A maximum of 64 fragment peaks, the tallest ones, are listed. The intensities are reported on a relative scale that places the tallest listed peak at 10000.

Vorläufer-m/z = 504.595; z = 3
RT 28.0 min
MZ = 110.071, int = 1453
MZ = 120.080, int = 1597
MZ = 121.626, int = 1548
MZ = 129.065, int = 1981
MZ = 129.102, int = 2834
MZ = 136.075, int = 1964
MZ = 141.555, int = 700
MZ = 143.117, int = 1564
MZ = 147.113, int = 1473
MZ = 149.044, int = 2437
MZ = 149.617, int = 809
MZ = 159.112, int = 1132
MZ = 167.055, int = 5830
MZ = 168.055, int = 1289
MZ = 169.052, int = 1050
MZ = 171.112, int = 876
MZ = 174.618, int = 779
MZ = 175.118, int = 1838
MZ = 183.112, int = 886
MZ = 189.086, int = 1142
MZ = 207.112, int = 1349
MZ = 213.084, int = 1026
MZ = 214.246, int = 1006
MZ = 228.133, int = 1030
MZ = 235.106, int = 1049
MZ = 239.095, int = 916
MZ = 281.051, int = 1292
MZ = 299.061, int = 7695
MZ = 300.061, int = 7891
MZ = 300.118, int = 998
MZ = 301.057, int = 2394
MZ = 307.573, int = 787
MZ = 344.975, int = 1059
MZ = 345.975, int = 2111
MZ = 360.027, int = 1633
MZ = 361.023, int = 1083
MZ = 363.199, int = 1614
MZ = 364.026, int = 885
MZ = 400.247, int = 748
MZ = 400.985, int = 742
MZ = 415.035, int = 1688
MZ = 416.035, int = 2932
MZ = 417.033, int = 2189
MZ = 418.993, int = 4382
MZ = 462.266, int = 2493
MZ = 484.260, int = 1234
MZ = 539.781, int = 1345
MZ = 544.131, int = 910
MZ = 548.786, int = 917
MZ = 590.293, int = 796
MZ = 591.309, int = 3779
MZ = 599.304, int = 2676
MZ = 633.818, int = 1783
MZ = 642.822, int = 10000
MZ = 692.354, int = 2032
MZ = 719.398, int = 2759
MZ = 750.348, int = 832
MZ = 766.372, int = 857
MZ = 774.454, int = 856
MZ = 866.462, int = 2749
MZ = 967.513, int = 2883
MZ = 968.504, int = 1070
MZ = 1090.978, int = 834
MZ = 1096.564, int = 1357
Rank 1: GAVSTETFKEVSTR (prob. 0.99)
Elemental formula: C64H106N18O24
Calculated mass: 1510.7627 Da
Backbone bonds with an ion: 11 of 13
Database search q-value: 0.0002
Protein match: 60S ribosomal protein L27 (ASPBRDRAFT_31532, A0A1L9UG51)
Protein positions: 90-103
Protein's organism: Aspergillus brasiliensis
Measured neutral mass: 1510.763 Da
Order taken from the database: G1-A2, S12-T13
Matched peaks:
MZ = 110.071, int = 1453, id = ?
MZ = 120.080, int = 1597, id = Imm-F
MZ = 121.626, int = 1548, id = ?
MZ = 129.065, int = 1981, id = b(2)+
MZ = 129.102, int = 2834, id = ?
MZ = 136.075, int = 1964, id = ?
MZ = 141.555, int = 700, id = ?
MZ = 143.117, int = 1564, id = ?
MZ = 147.113, int = 1473, id = ?
MZ = 149.044, int = 2437, id = ?
MZ = 149.617, int = 809, id = ?
MZ = 159.112, int = 1132, id = ?
MZ = 167.055, int = 5830, id = ?
MZ = 168.055, int = 1289, id = ?
MZ = 169.052, int = 1050, id = ?
MZ = 171.112, int = 876, id = ?
MZ = 174.618, int = 779, id = ?
MZ = 175.118, int = 1838, id = y(1)+
MZ = 183.112, int = 886, id = ?
MZ = 189.086, int = 1142, id = ?
MZ = 207.112, int = 1349, id = ?
MZ = 213.084, int = 1026, id = ?
MZ = 214.246, int = 1006, id = ?
MZ = 228.133, int = 1030, id = b(3)+
MZ = 235.106, int = 1049, id = ?
MZ = 239.095, int = 916, id = ?
MZ = 281.051, int = 1292, id = ?
MZ = 299.061, int = 7695, id = ?
MZ = 300.061, int = 7891, id = ?
MZ = 300.118, int = 998, id = ?
MZ = 301.057, int = 2394, id = ?
MZ = 307.573, int = 787, id = ?
MZ = 344.975, int = 1059, id = ?
MZ = 345.975, int = 2111, id = ?
MZ = 360.027, int = 1633, id = ?
MZ = 361.023, int = 1083, id = ?
MZ = 363.199, int = 1614, id = y(3)+
MZ = 364.026, int = 885, id = ?
MZ = 400.247, int = 748, id = ?
MZ = 400.985, int = 742, id = ?
MZ = 415.035, int = 1688, id = ?
MZ = 416.035, int = 2932, id = ?
MZ = 417.033, int = 2189, id = ?
MZ = 418.993, int = 4382, id = ?
MZ = 462.266, int = 2493, id = y(4)+
MZ = 484.260, int = 1234, id = y(8)++
MZ = 539.781, int = 1345, id = y(9)-H2O++
MZ = 544.131, int = 910, id = ?
MZ = 548.786, int = 917, id = y(9)++
MZ = 590.293, int = 796, id = y(10)-H2O++
MZ = 591.309, int = 3779, id = y(5)+
MZ = 599.304, int = 2676, id = y(10)++
MZ = 633.818, int = 1783, id = y(11)-H2O++
MZ = 642.822, int = 10000, id = y(11)++
MZ = 692.354, int = 2032, id = y(12)++
MZ = 719.398, int = 2759, id = y(6)+
MZ = 750.348, int = 832, id = ?
MZ = 766.372, int = 857, id = ?
MZ = 774.454, int = 856, id = ?
MZ = 866.462, int = 2749, id = y(7)+
MZ = 967.513, int = 2883, id = y(8)+
MZ = 968.504, int = 1070, id = ?
MZ = 1090.978, int = 834, id = ?
MZ = 1096.564, int = 1357, id = y(9)+

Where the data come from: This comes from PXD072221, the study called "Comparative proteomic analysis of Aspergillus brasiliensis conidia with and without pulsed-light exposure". Species: Aspergillus brasiliensis CBS 101740. Experimental condition: strain: CBS 101740; material: conidia; treatment: pulsed light; dose: 1.24 J/cm2. Protease used: trypsin. What were the spectra measured on? Q Exactive HF.